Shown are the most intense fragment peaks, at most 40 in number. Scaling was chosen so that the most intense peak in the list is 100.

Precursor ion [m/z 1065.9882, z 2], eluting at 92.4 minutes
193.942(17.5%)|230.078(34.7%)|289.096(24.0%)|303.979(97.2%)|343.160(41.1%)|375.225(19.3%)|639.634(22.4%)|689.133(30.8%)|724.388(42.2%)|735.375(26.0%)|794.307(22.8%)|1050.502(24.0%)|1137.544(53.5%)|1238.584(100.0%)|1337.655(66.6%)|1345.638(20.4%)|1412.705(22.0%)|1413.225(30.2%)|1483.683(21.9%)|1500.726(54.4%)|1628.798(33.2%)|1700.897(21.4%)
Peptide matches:
#1 NDLC[+57.0215]QYVTSSDLTQMLDK | 99%
Modified residues: carbamidomethylation on C4 | Elemental formula: C88H143N23O34S2 | Precursor error: +0.4 ppm | Explained intensity: 63% | Bond coverage: 10 of 17 | Neutral mass: 2129.962 Da
Labelled peaks:
193.942(17.5%) none|230.078(34.7%) b2|289.096(24.0%) internal C[+57.0215]Q|303.979(97.2%) none|343.160(41.1%) b3|375.225(19.3%) y3|639.634(22.4%) none|689.133(30.8%) none|724.388(42.2%) none|735.375(26.0%) y6|794.307(22.8%) b6|1050.502(24.0%) y9|1137.544(53.5%) y10|1238.584(100.0%) y11|1337.655(66.6%) y12|1345.638(20.4%) none|1412.705(22.0%) none|1413.225(30.2%) none|1483.683(21.9%) y13-NH3|1500.726(54.4%) y13|1628.798(33.2%) y14|1700.897(21.4%) none

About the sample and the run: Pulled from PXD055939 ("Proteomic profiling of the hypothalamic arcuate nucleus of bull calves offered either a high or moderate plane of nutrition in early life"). This sample is of Bos taurus origin. Recorded for this sample: material: hypothalamic arcuate nucleus. Cleaved with trypsin. The instrument in this experiment was Q Exactive HF; ions were fragmented by HCD.